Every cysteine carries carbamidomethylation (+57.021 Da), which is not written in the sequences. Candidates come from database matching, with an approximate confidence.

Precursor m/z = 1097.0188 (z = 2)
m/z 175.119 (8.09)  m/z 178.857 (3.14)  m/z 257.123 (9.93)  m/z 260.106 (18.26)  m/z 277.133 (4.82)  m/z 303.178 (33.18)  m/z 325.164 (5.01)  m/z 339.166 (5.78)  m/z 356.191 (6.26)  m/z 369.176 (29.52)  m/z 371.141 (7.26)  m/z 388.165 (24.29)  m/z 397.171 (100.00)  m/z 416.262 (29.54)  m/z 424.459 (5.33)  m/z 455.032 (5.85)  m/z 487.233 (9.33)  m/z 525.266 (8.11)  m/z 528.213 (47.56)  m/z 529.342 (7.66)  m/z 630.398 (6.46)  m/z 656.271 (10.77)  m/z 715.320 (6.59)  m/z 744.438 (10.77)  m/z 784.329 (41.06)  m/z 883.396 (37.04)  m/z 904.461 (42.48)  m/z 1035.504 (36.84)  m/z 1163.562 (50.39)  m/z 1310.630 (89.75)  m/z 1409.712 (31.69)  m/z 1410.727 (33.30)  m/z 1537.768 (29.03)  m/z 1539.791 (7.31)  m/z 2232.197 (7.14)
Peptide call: (pyro)-QDAVMQQVFQMCNTLLQR [99%]
Modifications: cyclisation to pyroglutamate on the N-terminus
Chemical formula: C92H149N27O29S3
Calculated monoisotopic mass: 2192.0177 Da
Precursor mass error: +2.5 ppm
Explained intensity: 92%
Cleavages seen: 14 of 17
Protein's organism: Homo sapiens
Observed mass: 2192.023 Da
Order not shown by the fragments: Q1-V4
Identified fragments:
m/z 175.119 (8.09)[y1]  m/z 178.857 (3.14)[?]  m/z 257.123 (9.93)[internal QQ]  m/z 260.106 (18.26)[internal MQ]  m/z 277.133 (4.82)[?]  m/z 303.178 (33.18)[y2]  m/z 325.164 (5.01)[?]  m/z 339.166 (5.78)[?]  m/z 356.191 (6.26)[internal QQV]  m/z 369.176 (29.52)[a4]  m/z 371.141 (7.26)[?]  m/z 388.165 (24.29)[internal MQQ]  m/z 397.171 (100.00)[b4]  m/z 416.262 (29.54)[y3]  m/z 424.459 (5.33)[?]  m/z 455.032 (5.85)[?]  m/z 487.233 (9.33)[internal VMQQ]  m/z 525.266 (8.11)[?]  m/z 528.213 (47.56)[b5]  m/z 529.342 (7.66)[y4]  m/z 630.398 (6.46)[y5]  m/z 656.271 (10.77)[b6]  m/z 715.320 (6.59)[?]  m/z 744.438 (10.77)[y6]  m/z 784.329 (41.06)[b7]  m/z 883.396 (37.04)[b8]  m/z 904.461 (42.48)[y7]  m/z 1035.504 (36.84)[y8]  m/z 1163.562 (50.39)[y9]  m/z 1310.630 (89.75)[y10]  m/z 1409.712 (31.69)[y11]  m/z 1410.727 (33.30)[y11 isotope]  m/z 1537.768 (29.03)[y12]  m/z 1539.791 (7.31)[?]  m/z 2232.197 (7.14)[?]

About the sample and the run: Sample source (organism): Homo sapiens. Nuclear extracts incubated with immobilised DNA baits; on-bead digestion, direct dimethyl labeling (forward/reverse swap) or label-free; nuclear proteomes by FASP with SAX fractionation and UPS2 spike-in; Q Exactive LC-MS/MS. Experimental condition: material: peripheral blood mononuclear cell nuclear extract; treatment: none (nuclear proteome); extract: nuclear extract, FASP digest; method: label-free, SAX fractionation; fraction: SAX pH 6. The proteins were cleaved with trypsin. Fragmentation used: HCD.